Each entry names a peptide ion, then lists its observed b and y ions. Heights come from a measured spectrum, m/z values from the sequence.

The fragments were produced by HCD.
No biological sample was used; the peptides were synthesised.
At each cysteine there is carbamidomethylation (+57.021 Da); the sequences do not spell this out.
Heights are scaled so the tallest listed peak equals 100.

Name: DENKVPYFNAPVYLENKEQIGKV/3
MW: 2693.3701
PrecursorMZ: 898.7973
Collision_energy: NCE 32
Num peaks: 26
118.09 4 y1
245.08 27 b2
246.18 15 y2
303.20 27 y3
359.12 26 b3
416.29 9 y4
487.21 35 b4
544.35 5 y5
586.28 100 b5
589.78 8 b10^2+
638.30 5 b11^2+
660.86 7 y11^2+
673.39 7 y6
683.34 7 b6
758.92 11 y13^2+
794.44 7 y14^2+
801.48 6 y7
846.40 11 b7
915.53 7 y8
993.47 11 b8
1044.57 11 y9
1055.05 19 y18^2+
1157.65 7 y10
1178.55 8 b10
1320.72 8 y11
1516.84 12 y13

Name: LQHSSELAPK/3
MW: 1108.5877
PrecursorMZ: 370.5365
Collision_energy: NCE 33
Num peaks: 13
147.11 27 y1
244.17 100 y2
315.20 25 y3
341.66 2 b6^2+
379.21 10 b3
428.29 10 y4
434.73 6 y8^2+
466.24 3 b4
557.33 4 y5
644.36 5 y6
682.32 10 b6
731.39 10 y7
795.40 3 b7

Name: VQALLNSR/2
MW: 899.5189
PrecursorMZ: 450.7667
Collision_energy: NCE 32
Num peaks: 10
175.12 9 y1
228.13 25 b2
262.15 3 y2
299.17 8 b3
376.19 8 y3
412.26 1 b4
489.28 19 y4
602.36 22 y5
673.40 100 y6
801.46 9 y7

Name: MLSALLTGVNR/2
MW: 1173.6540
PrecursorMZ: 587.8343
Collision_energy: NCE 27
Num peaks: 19
175.12 4 y1
245.13 47 b2
289.16 7 y2
332.16 14 b3
386.74 2 y7^2+
388.23 4 y3
403.20 20 b4
422.26 1 y8^2+
445.25 42 y4
465.77 1 y9^2+
516.29 19 b5
546.30 76 y5
629.37 6 b6
659.38 85 y6
730.42 2 b7
772.47 40 y7
843.50 23 y8
930.54 100 y9
1043.62 8 y10

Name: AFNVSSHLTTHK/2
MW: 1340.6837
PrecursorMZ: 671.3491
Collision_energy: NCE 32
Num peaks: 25
147.11 12 y1
219.11 33 b2
284.17 13 y2
333.16 63 b3
368.71 2 y6^2+
385.22 12 y3
432.22 9 b4
455.74 7 y8^2+
486.27 23 y4
505.27 11 y9^2+
519.26 3 b5
562.30 36 y10^2+
598.30 3 b11^2+
599.35 14 y5
635.83 19 y11^2+
736.41 18 y6
743.35 7 b7
823.44 27 y7
856.43 11 b8
910.47 100 y8
957.48 6 b9
1009.54 24 y9
1058.53 5 b10
1123.59 27 y10
1195.59 3 b11

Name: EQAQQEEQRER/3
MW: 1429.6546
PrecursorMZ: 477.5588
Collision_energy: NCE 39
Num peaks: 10
175.12 59 y1
258.11 16 b2
294.66 38 y4^2+
304.16 18 y2
359.19 31 y5^2+
423.71 29 y6^2+
487.74 45 y7^2+
551.77 22 y8^2+
587.28 100 y9^2+
651.31 4 y10^2+